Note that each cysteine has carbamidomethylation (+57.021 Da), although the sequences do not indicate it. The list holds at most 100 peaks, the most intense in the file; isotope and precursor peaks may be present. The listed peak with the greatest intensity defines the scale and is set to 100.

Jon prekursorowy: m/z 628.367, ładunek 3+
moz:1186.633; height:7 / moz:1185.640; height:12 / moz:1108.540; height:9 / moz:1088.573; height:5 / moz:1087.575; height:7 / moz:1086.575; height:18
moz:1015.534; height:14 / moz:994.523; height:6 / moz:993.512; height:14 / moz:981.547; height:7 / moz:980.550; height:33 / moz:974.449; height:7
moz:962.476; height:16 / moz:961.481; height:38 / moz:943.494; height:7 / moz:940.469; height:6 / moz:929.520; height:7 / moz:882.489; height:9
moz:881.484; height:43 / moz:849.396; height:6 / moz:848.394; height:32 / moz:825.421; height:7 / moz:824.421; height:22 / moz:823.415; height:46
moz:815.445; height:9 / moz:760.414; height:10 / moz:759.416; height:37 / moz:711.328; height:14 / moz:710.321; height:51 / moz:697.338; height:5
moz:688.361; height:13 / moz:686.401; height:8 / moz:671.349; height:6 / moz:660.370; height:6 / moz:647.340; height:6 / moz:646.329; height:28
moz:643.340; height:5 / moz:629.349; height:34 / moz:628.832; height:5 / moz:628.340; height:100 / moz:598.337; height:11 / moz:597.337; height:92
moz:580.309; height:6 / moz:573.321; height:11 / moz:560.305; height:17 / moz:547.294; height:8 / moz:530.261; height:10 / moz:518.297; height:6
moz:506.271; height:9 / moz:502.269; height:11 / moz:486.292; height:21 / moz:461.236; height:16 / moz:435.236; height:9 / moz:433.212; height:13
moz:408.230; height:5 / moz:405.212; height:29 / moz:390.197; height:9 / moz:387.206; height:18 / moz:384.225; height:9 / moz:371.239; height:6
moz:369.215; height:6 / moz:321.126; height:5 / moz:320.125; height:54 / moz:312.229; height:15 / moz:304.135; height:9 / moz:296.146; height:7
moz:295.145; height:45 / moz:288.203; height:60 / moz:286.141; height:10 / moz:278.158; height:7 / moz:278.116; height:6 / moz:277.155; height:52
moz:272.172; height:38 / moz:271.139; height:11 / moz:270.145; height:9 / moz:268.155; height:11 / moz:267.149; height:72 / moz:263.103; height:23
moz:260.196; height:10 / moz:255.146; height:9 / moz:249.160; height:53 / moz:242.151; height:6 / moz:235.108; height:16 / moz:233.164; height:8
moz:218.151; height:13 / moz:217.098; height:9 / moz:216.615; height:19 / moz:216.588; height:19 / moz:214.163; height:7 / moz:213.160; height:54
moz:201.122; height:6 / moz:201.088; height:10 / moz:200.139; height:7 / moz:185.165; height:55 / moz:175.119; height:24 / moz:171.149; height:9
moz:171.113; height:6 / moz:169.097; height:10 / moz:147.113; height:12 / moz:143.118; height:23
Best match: VLVVSSIVAGESQKPELK - fairly confident
Calculated mass: 1882.0775 Da
Bonds covered: 8 of 17
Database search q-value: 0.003
Protein's organism: Bos taurus
Precursor neutral mass: 1882.079 Da
What each peak is:
  147.113 y1
  185.165 a2
  213.160 b2
  214.163 b2 isotope
  260.196 y2
  312.229 b3
  486.292 y4
  1015.534 y9
  1086.575 y10
  1087.575 y10 isotope
  1088.573 y10 2nd isotope
  1185.640 y11
  1186.633 y11 isotope
Looks chimeric with: FDGILGM[Oxidation]AYPR/2 at m/z 628.31, with y1 175.119, b2 263.103, y2 272.172, b3 320.125, y3 435.236, y4 506.271, y7 823.415, y9 993.512, y10 1108.540

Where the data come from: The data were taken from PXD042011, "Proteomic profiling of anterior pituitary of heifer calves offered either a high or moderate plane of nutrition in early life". Source species: Bos taurus. Experimental condition: material: anterior pituitary; time: 21 weeks of age. Digestion: trypsin. Spectra were recorded on Q Exactive HF using HCD fragmentation.